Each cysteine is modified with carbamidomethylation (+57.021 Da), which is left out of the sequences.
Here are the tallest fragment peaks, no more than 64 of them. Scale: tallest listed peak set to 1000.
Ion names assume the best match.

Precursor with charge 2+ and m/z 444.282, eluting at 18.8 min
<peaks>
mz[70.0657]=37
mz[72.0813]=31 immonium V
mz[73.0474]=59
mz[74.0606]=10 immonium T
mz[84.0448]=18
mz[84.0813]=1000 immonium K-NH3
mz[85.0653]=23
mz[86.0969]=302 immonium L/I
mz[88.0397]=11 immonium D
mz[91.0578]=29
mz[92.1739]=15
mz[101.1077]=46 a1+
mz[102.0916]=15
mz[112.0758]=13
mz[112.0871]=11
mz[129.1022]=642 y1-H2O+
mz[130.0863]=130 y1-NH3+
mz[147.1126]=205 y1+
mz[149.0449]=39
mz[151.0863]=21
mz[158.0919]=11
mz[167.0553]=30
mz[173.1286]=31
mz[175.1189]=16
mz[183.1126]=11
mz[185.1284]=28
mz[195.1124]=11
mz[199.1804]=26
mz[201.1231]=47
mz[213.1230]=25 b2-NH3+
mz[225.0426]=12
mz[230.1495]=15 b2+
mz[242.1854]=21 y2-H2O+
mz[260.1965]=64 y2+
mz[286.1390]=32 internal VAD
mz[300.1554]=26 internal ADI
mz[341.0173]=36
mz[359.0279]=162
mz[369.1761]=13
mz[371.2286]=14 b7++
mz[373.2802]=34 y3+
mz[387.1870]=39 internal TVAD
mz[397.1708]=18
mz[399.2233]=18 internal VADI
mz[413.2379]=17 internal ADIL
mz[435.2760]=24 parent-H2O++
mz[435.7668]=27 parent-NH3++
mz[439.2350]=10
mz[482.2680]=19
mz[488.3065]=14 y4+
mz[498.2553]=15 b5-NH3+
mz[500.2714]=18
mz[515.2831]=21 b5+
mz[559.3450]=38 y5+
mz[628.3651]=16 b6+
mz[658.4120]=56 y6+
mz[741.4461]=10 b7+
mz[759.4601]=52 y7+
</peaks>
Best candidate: KTVADILK, probability 0.99
Modified residues: none; Molecular formula: C40H74N10O12; Calculated monoisotopic mass: 886.5488 Da; Matched intensity: 79%; Cleavages seen: 7 of 7; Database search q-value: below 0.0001; Protein match: Elongation factor Ts (tsf, B6EK56); Protein positions: 239-246; Neutral mass: 886.549 Da; Order taken from the database: none

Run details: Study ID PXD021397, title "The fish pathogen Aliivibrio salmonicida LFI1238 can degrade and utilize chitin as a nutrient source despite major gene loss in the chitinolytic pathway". Derived from Aliivibrio salmonicida LFI1238. The sample: strain: LFI1238; medium: minimal medium with 1% beta-chitin as sole carbon source; time: mid-exponential phase. enzyme=trypsin. Recorded with HCD fragmentation (instrument: Q Exactive).